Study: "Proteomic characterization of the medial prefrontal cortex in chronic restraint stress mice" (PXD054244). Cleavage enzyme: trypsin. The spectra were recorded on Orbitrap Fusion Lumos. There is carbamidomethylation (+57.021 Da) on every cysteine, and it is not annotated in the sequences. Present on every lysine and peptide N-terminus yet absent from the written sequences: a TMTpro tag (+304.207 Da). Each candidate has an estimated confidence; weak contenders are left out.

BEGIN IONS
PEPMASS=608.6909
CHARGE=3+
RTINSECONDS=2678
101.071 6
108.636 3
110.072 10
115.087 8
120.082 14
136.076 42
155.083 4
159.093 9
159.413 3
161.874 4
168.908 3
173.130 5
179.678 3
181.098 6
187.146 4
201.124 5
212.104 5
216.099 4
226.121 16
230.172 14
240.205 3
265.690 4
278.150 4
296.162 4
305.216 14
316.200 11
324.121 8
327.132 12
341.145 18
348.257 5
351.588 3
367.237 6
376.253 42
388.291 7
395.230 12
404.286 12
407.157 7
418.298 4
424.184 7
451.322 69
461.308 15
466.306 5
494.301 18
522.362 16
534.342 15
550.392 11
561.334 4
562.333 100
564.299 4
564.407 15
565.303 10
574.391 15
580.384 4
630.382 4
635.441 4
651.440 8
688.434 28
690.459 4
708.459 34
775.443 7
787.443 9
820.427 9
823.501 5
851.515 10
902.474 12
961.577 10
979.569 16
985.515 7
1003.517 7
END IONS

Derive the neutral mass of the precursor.
It is 1823.051 Da, since (m/z − 1.00728) × 3 gives that value.

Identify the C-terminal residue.
K (lysine).

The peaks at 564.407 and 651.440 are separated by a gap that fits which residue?
gap=87.033; residue=serine (S); residue mass=87.032

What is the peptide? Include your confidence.
AWPQDTIGSLK
ID confidence: 99%

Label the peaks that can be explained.
immonium Q (101.071) | immonium W (159.093) | internal-SL-28 (173.130) | internal-SL (201.124) | internal-PQ (226.121) | whole tag (305.216) | internal-PQD (341.145) | a1 (348.257) | b1 (376.253) | y1 (451.322) | a2 (534.342) | b2 (562.333) | y2 (564.407) | y3 (651.440) | y4 (708.459) | b4 (787.443) | b5 (902.474) | b6-18 (985.515) | b6 (1003.517)

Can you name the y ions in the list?
y1, y2, y3 and y4.

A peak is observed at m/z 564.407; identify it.
m/z 564.407 is y2: the last 2 residues (LK), charge 1+.